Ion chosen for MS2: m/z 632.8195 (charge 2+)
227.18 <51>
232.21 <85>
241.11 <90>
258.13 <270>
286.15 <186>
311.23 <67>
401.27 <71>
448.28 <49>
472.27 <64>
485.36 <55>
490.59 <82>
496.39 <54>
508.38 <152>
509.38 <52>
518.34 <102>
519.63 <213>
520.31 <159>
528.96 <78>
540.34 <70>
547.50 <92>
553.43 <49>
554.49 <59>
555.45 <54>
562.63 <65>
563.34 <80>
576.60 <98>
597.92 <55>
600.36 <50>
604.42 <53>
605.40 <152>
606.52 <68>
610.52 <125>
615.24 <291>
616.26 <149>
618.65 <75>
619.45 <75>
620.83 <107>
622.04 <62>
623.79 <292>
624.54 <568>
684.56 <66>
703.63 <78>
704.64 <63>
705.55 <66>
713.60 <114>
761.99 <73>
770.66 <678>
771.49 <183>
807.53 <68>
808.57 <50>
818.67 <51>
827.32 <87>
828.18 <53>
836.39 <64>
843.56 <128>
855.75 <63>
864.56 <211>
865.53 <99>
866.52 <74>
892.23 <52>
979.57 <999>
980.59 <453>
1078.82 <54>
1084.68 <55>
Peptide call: WVN(deam)GGIEYIGR
Conf.: 98%
PTMs: deamidation on N3
Molecular formula: C58H85N15O17
Mass error: -0.3 ppm
Intensity explained: 36%
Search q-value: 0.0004
Source protein: Surfactin synthase subunit 2 (srfAB, Q04747)
Species: Bacillus subtilis
Stretches of unproven order: W1-V2, G5-E7, Y8-I9, G10-R11
Peak identities: 232.21 is y2, 258.13 is a2, 286.15 is b2, 401.27 is b3, 490.59 is y9^2, 508.38 is y4, 509.38 is y4 M+1, 600.36 is a6, 623.79 is parent-18^2, 807.53 is y7, 864.56 is y8, 865.53 is y8 M+1, 979.57 is y9, 980.59 is y9 M+1

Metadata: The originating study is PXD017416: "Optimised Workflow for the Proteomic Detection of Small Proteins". The sample material stems from Bacillus subtilis subsp. subtilis str. 168. The sample: strain: 168 trp+; material: cells; extract: trypsin digest; method: LTQ Orbitrap Elite, CID. Peptides were produced with trypsin as the protease. Fragmentation type: CID. Fragments were measured at unit resolution, so match them within 0.5 m/z.